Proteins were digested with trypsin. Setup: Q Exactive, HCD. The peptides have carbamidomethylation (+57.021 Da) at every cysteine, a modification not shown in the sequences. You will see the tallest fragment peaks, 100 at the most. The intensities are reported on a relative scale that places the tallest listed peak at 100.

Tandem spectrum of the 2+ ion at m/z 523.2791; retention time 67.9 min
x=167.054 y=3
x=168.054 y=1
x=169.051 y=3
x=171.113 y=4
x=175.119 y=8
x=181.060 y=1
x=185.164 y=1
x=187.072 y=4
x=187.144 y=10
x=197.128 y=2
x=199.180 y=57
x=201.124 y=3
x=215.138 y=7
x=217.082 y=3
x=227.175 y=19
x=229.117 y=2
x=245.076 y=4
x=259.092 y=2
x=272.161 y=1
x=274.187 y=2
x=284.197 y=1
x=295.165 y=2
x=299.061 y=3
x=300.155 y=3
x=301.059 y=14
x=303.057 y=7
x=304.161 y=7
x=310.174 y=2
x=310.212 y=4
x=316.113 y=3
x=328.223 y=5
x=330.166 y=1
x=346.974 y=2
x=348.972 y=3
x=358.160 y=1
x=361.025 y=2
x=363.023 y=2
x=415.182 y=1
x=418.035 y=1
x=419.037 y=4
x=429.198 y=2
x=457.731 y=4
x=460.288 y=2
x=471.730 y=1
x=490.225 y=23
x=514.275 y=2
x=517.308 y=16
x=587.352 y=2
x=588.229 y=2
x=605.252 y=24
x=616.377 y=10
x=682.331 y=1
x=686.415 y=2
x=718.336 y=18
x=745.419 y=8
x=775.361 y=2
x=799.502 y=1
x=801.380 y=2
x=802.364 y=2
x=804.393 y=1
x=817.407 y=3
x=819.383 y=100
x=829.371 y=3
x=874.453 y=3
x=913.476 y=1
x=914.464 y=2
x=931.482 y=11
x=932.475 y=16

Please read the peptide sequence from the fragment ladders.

The 2+ precursor ion, m/z 523.2791, has neutral mass 1044.544 Da.

With water plus a proton (19.018) as the starting point, the y ladder from the C-terminus reads:
y1 175.119: +156.101 = R
y2 304.161: +129.042 = E
y? 490.225: +186.064 = tentatively W, or A + D, or E + G, order unknown
y? 605.252: +115.027 = D
y? 718.336: +113.084 = L/I
y? 819.383: +101.047 = T
y? 932.475: +113.092 = L/I
Gap between the last y ion and the whole peptide (MH+): 113.08 = L/I

b ladder as read from the N-terminus, with a proton (1.007) as the base:
b2 227.175: +226.168 = perhaps L/I + L/I
b3 328.223: +101.048 = T

These steps get as far as LLTLD[gap 186.064]ER, leaving the gaps open. L = Leu or Ile.

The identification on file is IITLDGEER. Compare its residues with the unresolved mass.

Gap 186.064 -> GE (186.064)
The whole peptide comes to 1044.545 Da, against 1044.544 measured.

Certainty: very high, 99%
Explained peaks: 175.119 = y1+; 304.161 = y2+; 490.225 = y4+; 605.252 = y5+; 718.336 = y6+; 819.383 = y7+; 932.475 = y8+; 227.175 = b2+; 328.223 = b3+; 588.229 = y5-NH3+; 801.380 = y7-H2O+; 802.364 = y7-NH3+; 914.464 = y8-H2O+; 457.731 = y8-H2O++; 310.212 = b3-H2O+; 199.180 = a2+; 514.275 = parent-H2O++; 187.072 = int(GE); 187.144 = int(IT-CO); 197.128 = int(IT-H2O); 201.124 = int(LD-CO); 215.138 = int(IT); 229.117 = int(LD); 259.092 = int(EE); 316.113 = int(GEE); 330.166 = int(TLD); 415.182 = int(LDGE)